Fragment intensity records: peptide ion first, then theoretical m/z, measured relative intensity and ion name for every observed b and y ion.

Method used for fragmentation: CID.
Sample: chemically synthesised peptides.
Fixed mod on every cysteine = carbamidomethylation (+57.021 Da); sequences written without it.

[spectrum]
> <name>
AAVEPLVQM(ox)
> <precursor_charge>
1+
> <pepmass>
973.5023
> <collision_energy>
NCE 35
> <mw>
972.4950
#ProductMz | INTENSITY | Ion
294.1118 | 30 | y2
393.1802 | 80 | y3
581.3293 | 150 | b6
603.3171 | 999 | y5
680.3978 | 569 | b7
732.3597 | 120 | y6
808.4564 | 390 | b8
831.4280 | 90 | y7

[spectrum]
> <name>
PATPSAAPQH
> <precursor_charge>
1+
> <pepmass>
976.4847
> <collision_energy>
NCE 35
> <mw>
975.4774
#ProductMz | INTENSITY | Ion
367.1976 | 20 | b4
381.1881 | 679 | y3
452.2252 | 160 | y4
523.2623 | 30 | y5
525.2667 | 70 | b6
596.3038 | 689 | b7
610.2944 | 110 | y6
693.3566 | 60 | b8
707.3471 | 999 | y7
808.3948 | 400 | y8
821.4152 | 310 | b9
879.4319 | 40 | y9

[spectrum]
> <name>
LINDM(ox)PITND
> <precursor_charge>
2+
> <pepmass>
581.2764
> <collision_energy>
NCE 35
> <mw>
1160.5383
#ProductMz | INTENSITY | Ion
227.1754 | 20 | b2
248.0877 | 50 | y2
341.2183 | 10 | b3
349.1354 | 300 | y3
456.2453 | 30 | b4
462.2195 | 20 | y4
559.2722 | 999 | y5
603.2807 | 829 | b5
706.3076 | 20 | y6
813.4175 | 480 | b7
914.4652 | 110 | b8
1028.5081 | 30 | b9

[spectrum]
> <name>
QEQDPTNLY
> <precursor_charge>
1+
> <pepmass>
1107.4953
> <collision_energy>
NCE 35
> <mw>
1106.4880
#ProductMz | INTENSITY | Ion
607.3086 | 512 | y5
699.2944 | 49 | b6
722.3356 | 97 | y6
813.3373 | 219 | b7
850.3941 | 122 | y7
926.4214 | 999 | b8

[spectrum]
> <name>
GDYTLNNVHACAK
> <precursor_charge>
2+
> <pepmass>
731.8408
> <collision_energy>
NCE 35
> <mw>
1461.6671
#ProductMz | INTENSITY | Ion
218.1499 | 20 | y2
336.1190 | 40 | b3
343.1761 | 20 | y6(2+)
378.1806 | 220 | y3
400.1976 | 40 | y7(2+)
437.1667 | 120 | b4
449.2177 | 400 | y4
457.2191 | 60 | y8(2+)
513.7611 | 120 | y9(2+)
543.2542 | 20 | b10(2+)
550.2507 | 90 | b5
564.2849 | 290 | y10(2+)
586.2766 | 719 | y5
623.2695 | 20 | b11(2+)
645.8166 | 999 | y11(2+)
658.7880 | 40 | b12(2+)
664.2937 | 40 | b6
685.3450 | 270 | y6
703.3301 | 190 | y12(2+)
778.3366 | 30 | b7
799.3879 | 420 | y7
877.4050 | 120 | b8
913.4308 | 889 | y8
1014.4639 | 340 | b9
1026.5149 | 340 | y9
1085.5011 | 280 | b10
1127.5626 | 140 | y10
1245.5317 | 110 | b11
1316.5688 | 110 | b12

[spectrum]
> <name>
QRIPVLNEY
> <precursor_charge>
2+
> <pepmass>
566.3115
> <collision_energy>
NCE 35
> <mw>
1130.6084
#ProductMz | INTENSITY | Ion
182.0812 | 140 | y1
285.1670 | 100 | b2
297.6897 | 80 | b5(2+)
311.1237 | 120 | y2
354.2318 | 40 | b6(2+)
398.2510 | 410 | b3
411.2532 | 130 | b7(2+)
425.1667 | 240 | y3
475.7745 | 999 | b8(2+)
495.3038 | 30 | b4
502.2822 | 20 | y8(2+)
538.2507 | 490 | y4
594.3722 | 450 | b5
637.3192 | 20 | y5
707.4563 | 519 | b6
734.3719 | 430 | y6
821.4992 | 380 | b7
847.4560 | 90 | y7
950.5418 | 300 | b8

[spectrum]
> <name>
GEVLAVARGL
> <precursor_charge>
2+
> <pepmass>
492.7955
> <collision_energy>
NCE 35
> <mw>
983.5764
#ProductMz | INTENSITY | Ion
187.0713 | 100 | b2
189.1234 | 330 | y2
258.1686 | 40 | y5(2+)
286.1397 | 400 | b3
345.2245 | 500 | y3
350.2292 | 20 | y7(2+)
399.2238 | 689 | b4
399.7634 | 300 | y8(2+)
416.2616 | 979 | y4
427.2481 | 200 | b9(2+)
464.2847 | 20 | y9(2+)
470.2609 | 999 | b5
515.3300 | 979 | y5
569.3293 | 729 | b6
586.3671 | 929 | y6
640.3665 | 410 | b7
699.4512 | 490 | y7
796.4676 | 869 | b8
798.5196 | 110 | y8
853.4890 | 160 | b9

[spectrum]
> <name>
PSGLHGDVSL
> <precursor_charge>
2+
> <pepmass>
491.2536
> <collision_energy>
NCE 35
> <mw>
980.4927
#ProductMz | INTENSITY | Ion
185.0921 | 50 | b2
219.1339 | 549 | y2
242.1135 | 30 | b3
314.1585 | 40 | y6(2+)
318.2024 | 80 | y3
332.6561 | 250 | b7(2+)
355.1976 | 100 | b4
382.1903 | 420 | b8(2+)
399.2112 | 20 | y8(2+)
425.7063 | 999 | b9(2+)
433.2293 | 20 | y4
549.2780 | 70 | b6
627.3097 | 240 | y6
664.3049 | 280 | b7
763.3734 | 829 | b8
797.4152 | 120 | y8
850.4053 | 350 | b9
884.4472 | 100 | y9

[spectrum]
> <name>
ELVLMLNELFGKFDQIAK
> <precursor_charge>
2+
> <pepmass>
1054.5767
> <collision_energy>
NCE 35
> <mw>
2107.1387
#ProductMz | INTENSITY | Ion
342.2024 | 91 | b3
455.2864 | 182 | b4
459.2926 | 318 | y4
527.2900 | 91 | y9(2+)
574.3195 | 227 | y5
583.8320 | 227 | y10(2+)
586.3269 | 272 | b5
648.3533 | 91 | y11(2+)
694.3864 | 182 | b12(2+)
699.4109 | 227 | b6
705.3748 | 136 | y12(2+)
721.3879 | 454 | y6
761.9169 | 227 | y13(2+)
813.4539 | 182 | b7
825.4340 | 91 | b14(2+)
827.4371 | 318 | y14(2+)
849.4828 | 318 | y7
883.9791 | 272 | y15(2+)
889.4633 | 636 | b15(2+)
906.5043 | 999 | y8
933.5133 | 363 | y16(2+)
942.4965 | 681 | b8
946.0053 | 272 | b16(2+)
981.5239 | 182 | b17(2+)
990.0554 | 227 | y17(2+)
1166.6569 | 363 | y10
1202.6489 | 136 | b10
1259.6704 | 45 | b11
1295.6995 | 227 | y11
1409.7423 | 772 | y12
1522.8264 | 363 | y13
1534.8337 | 136 | b13
1649.8607 | 363 | b14
1653.8669 | 91 | y14
1766.9509 | 91 | y15
1777.9193 | 136 | b15
1866.0194 | 272 | y16
1891.0034 | 182 | b16
1962.0405 | 91 | b17

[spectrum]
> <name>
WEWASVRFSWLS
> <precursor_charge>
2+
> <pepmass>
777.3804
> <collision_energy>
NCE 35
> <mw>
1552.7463
#ProductMz | INTENSITY | Ion
316.1292 | 84 | b2
405.2133 | 63 | y3
492.2453 | 116 | y4
502.2085 | 95 | b3
526.7798 | 53 | y9(2+)
573.2456 | 231 | b4
619.8195 | 74 | y10(2+)
639.3137 | 53 | y5
660.2776 | 147 | b5
668.3171 | 463 | b10(2+)
684.3408 | 84 | y11(2+)
724.8591 | 999 | b11(2+)
759.3461 | 778 | b6
795.4148 | 599 | y6
894.4832 | 126 | y7
915.4471 | 421 | b7
981.5153 | 326 | y8
1052.5524 | 105 | y9
1062.5156 | 105 | b8
1149.5476 | 179 | b9
1238.6317 | 179 | y10
1335.6270 | 326 | b10

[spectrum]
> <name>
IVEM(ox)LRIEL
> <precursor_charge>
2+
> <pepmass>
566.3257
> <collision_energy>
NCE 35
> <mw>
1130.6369
#ProductMz | INTENSITY | Ion
213.1598 | 80 | b2
261.1445 | 40 | y2
342.2024 | 20 | b3
374.2286 | 40 | y3
379.7151 | 10 | b6(2+)
436.2571 | 30 | b7(2+)
460.2495 | 110 | y7(2+)
489.2378 | 40 | b4
500.7784 | 999 | b8(2+)
509.7837 | 70 | y8(2+)
530.3297 | 100 | y4
602.3218 | 40 | b5
643.4138 | 40 | y5
758.4229 | 120 | b6
790.4492 | 50 | y6
871.5070 | 140 | b7
919.4918 | 290 | y7
1000.5496 | 120 | b8
1018.5601 | 20 | y8